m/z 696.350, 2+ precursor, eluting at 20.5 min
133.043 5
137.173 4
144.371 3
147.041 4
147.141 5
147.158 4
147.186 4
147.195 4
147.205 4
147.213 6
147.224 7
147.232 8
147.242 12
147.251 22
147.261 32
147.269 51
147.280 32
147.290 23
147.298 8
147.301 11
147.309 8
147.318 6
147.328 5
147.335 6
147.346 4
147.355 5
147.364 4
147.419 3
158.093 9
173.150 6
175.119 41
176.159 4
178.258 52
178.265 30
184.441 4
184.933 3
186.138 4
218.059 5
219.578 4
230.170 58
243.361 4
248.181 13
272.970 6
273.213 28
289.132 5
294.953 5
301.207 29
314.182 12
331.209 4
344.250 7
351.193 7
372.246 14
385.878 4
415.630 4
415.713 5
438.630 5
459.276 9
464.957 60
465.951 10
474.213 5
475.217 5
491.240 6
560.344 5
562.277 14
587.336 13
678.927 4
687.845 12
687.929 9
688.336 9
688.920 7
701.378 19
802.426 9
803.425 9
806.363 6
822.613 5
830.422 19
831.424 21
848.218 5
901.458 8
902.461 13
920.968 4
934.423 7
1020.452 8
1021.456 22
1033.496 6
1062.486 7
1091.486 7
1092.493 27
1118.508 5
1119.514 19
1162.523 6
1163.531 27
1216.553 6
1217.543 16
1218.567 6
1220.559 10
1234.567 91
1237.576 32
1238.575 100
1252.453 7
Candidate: (tmt)-AASQNEAC(cam)GVR (0.99)
PTMs: a TMT 6/10/11-plex tag on the N-terminus and carbamidomethylation on C8
Intensity explained: 25%
Annotation:
- 175.119: y1
- 331.209: y3
- 491.240: y4
- 562.277: y5
- 1020.452: y9
- 1091.486: y10
- 301.207: b1
- 372.246: b2
- 459.276: b3
- 587.336: b4
- 701.378: b5
- 830.422: b6
- 901.458: b7
- 1118.508: b9
- 158.093: y1-NH3
- 314.182: y3-NH3
- 474.213: y4-NH3
- 273.213: a1
- 344.250: a2
- 802.426: a6
- 133.043: C(cam) immonium
- 230.170: tag ion
- 803.425: a6 iso1

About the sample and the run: The sample under study is from Cricetulus griseus. Digested with trypsin. For these measurements the instrument was Orbitrap Fusion Lumos and fragmentation was done by HCD.